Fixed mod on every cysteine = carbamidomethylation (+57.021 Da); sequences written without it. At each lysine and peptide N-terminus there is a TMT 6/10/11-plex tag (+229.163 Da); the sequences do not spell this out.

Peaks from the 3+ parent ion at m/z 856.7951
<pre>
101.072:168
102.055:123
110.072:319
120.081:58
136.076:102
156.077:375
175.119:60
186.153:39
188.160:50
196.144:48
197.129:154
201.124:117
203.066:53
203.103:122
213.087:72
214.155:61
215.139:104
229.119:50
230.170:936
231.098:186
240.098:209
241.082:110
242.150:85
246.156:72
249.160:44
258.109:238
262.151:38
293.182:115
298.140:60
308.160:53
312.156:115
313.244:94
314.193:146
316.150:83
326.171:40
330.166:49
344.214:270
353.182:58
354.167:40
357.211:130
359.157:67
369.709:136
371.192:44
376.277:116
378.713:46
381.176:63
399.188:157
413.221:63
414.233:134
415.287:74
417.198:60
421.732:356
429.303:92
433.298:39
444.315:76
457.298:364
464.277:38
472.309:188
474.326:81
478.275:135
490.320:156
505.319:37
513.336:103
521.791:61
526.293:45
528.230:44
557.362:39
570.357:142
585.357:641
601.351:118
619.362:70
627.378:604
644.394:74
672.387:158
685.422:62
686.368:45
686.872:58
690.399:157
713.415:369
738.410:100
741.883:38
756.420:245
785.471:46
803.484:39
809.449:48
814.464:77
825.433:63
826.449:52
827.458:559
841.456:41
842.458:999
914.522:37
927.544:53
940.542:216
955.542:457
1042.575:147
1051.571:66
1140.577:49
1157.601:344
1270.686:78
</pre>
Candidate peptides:
* NLQQEISDLTEQIAEGGKH - 0.99
Molecular formula: C104[13C]8H184N28[15N]2O38; Calculated mass: 2567.3597 Da; Precursor mass error: +1.5 ppm; Order taken from the database: T10-Q12
Explained peaks:
- 101.072: imm. Q
- 102.055: imm. E
- 110.072: imm. H
- 156.077: y(1)+
- 197.129: LT-H2O internal
- 201.124: IS internal
- 203.066: SD internal
- 203.103: TE-CO internal
- 213.087: TE-H2O internal
- 214.155: LQ-CO internal
- 215.139: LT internal
- 229.119: DL internal
- 230.170: cleaved tag
- 231.098: TE internal
- 240.098: QE-H2O internal
- 242.150: LQ internal
- 258.109: QE internal
- 298.140: ISD-H2O internal
- 312.156: EIS-H2O internal
- 314.193: y(4)++
- 316.150: ISD internal
- 330.166: EIS internal
- 344.214: b(1)+
- 353.182: QEI-H2O internal
- 359.157: TEQ internal
- 369.709: y(5)-H2O++
- 371.192: QEI internal
- 378.713: y(5)++
- 414.233: y(6)++
- 415.287: GK internal
- 417.198: SDLT internal
- 429.303: a(2)+
- 457.298: b(2)+
- 472.309: GGK internal
- 513.336: y(2)+
- 526.293: y(8)-NH3++
- 557.362: a(3)+
- 570.357: y(3)+
- 585.357: b(3)+
- 601.351: EGGK internal
- 627.378: y(4)+
- 685.422: a(4)+
- 713.415: b(4)+
- 738.410: y(5)-H2O+
- 756.420: y(5)+
- 809.449: y(6)-H2O+
- 814.464: a(5)+
- 825.433: b(5)-NH3+
- 827.458: y(6)+
- 842.458: b(5)+
- 927.544: a(6)+
- 940.542: y(7)+
- 955.542: b(6)+
- 1042.575: b(7)+
- 1051.571: y(8)-NH3+
- 1140.577: b(8)-NH3+
- 1157.601: b(8)+
- 1270.686: b(9)+

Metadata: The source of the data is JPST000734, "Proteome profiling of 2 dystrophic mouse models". Sample species: Mus musculus. The protease here was trypsin. Fragmentation was carried out by HCD, with Q Exactive as the instrument.